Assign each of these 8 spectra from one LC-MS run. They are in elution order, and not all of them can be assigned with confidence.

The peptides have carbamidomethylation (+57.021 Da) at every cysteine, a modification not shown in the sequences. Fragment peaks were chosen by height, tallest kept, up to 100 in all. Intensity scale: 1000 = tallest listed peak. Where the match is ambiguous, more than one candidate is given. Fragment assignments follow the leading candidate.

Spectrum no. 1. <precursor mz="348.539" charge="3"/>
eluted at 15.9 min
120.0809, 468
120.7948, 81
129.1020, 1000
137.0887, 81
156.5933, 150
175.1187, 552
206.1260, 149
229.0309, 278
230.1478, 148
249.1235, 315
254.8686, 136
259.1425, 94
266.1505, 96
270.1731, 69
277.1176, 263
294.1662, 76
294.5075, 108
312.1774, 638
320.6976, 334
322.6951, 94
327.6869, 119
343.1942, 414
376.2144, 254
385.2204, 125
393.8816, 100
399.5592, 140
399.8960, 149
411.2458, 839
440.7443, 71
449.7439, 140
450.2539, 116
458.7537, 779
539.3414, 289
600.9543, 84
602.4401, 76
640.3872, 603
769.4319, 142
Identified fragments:
175.1187 → y1 +R
312.1774 → y2 +H
156.5933 → y2^2
411.2458 → y3 +V
206.1260 → y3^2
539.3414 → y4 +K
270.1731 → y4^2
640.3872 → y5 +T
320.6976 → y5^2
294.1662 → y2-H2O
376.2144 → y6-NH3^2
449.7439 → y7-NH3^2
259.1425 → b2-NH3
230.1478 → int(TK)
120.0809 → immonium F
First choice: KFQTKVHR
Confidence: 90%
Also possible: -
Monoisotopic mass: 1042.6036 Da; Taxon: Homo sapiens

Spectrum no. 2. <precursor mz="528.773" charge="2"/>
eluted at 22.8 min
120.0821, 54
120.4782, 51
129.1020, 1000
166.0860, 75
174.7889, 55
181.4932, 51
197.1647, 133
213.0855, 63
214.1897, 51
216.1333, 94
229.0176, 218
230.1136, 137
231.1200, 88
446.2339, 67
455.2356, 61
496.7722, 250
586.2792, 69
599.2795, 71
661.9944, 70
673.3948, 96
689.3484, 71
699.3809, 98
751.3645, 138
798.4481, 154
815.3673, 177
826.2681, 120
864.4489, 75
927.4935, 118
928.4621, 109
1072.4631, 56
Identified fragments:
166.0860 → y1 +F
599.2795 → y5
815.3673 → y7 +SE
928.4621 → y8 +I
673.3948 → b6
446.2339 → b8^2 +M[+15.9949]A
751.3645 → y7-CH4SO
864.4489 → y8-CH4SO
214.1897 → a2
120.0821 → immonium F
First choice: KISESKM[+15.9949]AF
Confidence: 95%
Also possible: -
Monoisotopic mass: 1055.5321 Da; Taxon: Homo sapiens

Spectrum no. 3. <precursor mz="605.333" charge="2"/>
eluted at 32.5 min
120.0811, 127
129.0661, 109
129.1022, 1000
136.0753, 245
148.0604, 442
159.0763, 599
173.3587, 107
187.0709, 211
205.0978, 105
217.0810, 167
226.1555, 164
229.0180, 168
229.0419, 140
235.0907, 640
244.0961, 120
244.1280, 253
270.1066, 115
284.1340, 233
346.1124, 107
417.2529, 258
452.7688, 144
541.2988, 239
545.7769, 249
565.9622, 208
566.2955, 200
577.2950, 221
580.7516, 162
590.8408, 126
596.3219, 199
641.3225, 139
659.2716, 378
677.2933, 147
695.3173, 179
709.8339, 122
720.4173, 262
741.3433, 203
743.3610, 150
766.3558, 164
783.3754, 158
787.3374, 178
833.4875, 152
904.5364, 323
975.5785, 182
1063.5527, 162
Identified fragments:
148.0604 → y1 +E
235.0907 → y2 +S
720.4173 → b6
833.4875 → b7 +I
417.2529 → b7^2
904.5364 → b8 +A
452.7688 → b8^2
975.5785 → b9 +A
217.0810 → y2-H2O
1063.5527 → y10-H2O
596.3219 → precursor-H2O^2
First choice: KHLNVQIAASE
Confidence: 95%
Also possible: -
Monoisotopic mass: 1208.6513 Da; Taxon: Homo sapiens

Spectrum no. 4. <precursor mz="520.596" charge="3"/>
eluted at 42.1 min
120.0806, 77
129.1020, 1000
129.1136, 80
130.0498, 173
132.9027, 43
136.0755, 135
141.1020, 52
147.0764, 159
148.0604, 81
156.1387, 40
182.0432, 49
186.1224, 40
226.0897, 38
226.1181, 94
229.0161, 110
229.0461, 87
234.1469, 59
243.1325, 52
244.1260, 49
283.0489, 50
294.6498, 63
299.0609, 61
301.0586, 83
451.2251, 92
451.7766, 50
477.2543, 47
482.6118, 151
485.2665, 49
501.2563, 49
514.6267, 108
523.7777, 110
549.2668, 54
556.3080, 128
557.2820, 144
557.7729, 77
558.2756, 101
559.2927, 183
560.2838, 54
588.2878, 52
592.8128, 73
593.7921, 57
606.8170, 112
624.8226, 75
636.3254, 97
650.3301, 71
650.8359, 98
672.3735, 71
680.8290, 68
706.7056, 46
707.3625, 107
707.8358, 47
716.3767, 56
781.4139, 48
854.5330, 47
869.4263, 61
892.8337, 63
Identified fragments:
147.0764 → y1 +Q
672.3735 → y6
244.1260 → b2 +KD
558.2756 → b10^2
593.7921 → b11^2 +A
650.3301 → b12^2 +I
707.3625 → b13^2 +N
130.0498 → y1-NH3
707.8358 → y13-NH3^2
226.1181 → b2-H2O
549.2668 → b10-H2O^2
129.1136 → immonium R
650.8359 → b12^2+i
First choice: KDVSDEDVARAINQ
Confidence: 85%
Also possible: something unlisted - 15%
Monoisotopic mass: 1558.7587 Da; Taxon: Homo sapiens

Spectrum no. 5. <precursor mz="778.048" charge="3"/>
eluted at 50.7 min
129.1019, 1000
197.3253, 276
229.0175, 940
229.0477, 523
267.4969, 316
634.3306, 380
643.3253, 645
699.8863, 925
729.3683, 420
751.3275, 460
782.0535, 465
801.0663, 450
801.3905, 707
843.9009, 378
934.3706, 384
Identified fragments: no ion series assigned
First choice: unassigned

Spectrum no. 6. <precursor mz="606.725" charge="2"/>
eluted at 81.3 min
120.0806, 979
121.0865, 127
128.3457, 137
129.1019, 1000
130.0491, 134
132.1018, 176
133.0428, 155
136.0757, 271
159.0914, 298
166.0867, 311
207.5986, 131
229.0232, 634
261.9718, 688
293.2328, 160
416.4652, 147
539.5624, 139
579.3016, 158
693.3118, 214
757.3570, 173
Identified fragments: no ion series assigned
First choice: none found

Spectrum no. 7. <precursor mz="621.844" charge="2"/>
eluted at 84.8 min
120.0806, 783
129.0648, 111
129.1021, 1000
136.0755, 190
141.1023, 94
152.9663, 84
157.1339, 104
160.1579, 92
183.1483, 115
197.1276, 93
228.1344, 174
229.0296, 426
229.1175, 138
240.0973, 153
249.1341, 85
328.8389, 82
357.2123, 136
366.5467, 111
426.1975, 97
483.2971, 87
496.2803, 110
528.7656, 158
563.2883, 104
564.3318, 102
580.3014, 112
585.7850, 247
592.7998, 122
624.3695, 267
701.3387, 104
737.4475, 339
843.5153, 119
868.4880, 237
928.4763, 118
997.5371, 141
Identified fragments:
357.2123 → b3 +KLD
624.3695 → b6 +PGL
737.4475 → b7 +I
868.4880 → b8 +M
997.5371 → b9 +E
228.1344 → y2-H2O
229.1175 → y2-NH3
First choice: KLDPGLIMEQV
Confidence: 95%
Also possible: -
Monoisotopic mass: 1241.6690 Da; Taxon: Homo sapiens

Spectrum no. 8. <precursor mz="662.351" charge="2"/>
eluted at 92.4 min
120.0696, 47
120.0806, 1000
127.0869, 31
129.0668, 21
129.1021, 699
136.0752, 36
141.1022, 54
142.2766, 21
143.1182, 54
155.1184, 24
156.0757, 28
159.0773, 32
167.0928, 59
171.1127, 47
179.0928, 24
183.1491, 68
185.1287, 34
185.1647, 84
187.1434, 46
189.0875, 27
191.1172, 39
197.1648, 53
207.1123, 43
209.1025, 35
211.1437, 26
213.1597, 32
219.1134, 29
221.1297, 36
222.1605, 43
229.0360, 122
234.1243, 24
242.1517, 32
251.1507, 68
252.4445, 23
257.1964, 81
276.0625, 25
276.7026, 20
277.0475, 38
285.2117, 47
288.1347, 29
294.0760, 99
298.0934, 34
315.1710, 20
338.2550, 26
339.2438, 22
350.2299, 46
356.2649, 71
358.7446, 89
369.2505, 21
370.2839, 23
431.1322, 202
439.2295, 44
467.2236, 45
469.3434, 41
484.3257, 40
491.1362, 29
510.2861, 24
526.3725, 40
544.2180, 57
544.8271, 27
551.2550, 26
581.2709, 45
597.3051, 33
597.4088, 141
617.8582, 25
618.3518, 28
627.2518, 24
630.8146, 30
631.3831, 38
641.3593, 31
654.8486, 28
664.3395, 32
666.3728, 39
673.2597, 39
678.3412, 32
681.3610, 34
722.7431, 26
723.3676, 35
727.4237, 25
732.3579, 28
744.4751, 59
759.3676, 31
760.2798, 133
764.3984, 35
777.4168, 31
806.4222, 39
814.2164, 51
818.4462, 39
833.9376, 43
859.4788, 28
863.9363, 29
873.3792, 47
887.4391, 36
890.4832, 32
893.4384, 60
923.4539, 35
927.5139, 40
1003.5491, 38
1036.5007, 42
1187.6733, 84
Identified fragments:
257.1964 → b2 +KK
356.2649 → b3 +V
484.3257 → b4 +Q
597.4088 → b5 +I
744.4751 → b6 +F
338.2550 → b3-H2O
120.0806 → immonium F
First choice: KKVQIFDLM[+15.9949]DA
Confidence: 50%
Also possible: something unlisted - 50%

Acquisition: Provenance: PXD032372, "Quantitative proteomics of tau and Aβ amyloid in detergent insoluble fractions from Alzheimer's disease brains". Origin (species): Homo sapiens. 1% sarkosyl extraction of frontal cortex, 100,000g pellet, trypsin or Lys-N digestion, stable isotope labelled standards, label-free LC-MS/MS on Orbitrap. Sample conditions: material: frontal cortex; clinical group: Alzheimer's disease. The digest was prepared with Lys-N. Instrument and fragmentation method: Orbitrap Eclipse, HCD.